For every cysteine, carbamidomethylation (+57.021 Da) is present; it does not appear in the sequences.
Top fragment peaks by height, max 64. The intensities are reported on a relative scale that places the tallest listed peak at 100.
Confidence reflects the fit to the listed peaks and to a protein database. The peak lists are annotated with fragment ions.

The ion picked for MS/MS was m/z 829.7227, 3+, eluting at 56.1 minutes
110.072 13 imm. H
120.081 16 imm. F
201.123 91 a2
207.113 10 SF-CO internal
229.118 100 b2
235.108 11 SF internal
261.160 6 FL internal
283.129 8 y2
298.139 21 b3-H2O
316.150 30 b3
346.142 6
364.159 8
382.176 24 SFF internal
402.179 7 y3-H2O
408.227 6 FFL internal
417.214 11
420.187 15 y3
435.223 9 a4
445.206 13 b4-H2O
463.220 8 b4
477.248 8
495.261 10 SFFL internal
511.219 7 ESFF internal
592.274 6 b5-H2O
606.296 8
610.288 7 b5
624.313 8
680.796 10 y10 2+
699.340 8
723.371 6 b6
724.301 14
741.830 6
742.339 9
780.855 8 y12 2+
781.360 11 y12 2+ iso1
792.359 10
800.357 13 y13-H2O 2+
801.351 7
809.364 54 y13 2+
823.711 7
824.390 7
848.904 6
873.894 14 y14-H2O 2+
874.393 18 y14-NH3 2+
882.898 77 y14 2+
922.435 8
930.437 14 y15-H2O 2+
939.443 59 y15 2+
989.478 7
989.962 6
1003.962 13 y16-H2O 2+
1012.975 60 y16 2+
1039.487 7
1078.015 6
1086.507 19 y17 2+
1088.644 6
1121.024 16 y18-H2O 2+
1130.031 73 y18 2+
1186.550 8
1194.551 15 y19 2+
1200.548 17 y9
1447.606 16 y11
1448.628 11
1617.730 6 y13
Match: VESFFLFGISCPKMFNYHTY (prob. 99%)
PTMs: only the fixed ones
Molecular formula: C119H163N25O30S2
Calculated mass: 2486.1439 Da
Explained intensity: 84%
Stretches of unproven order: P12-Y17, T19-Y20

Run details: Conditions of this sample: run type: standard. The spectra were recorded with HCD fragmentation. The peptides are synthetic standards.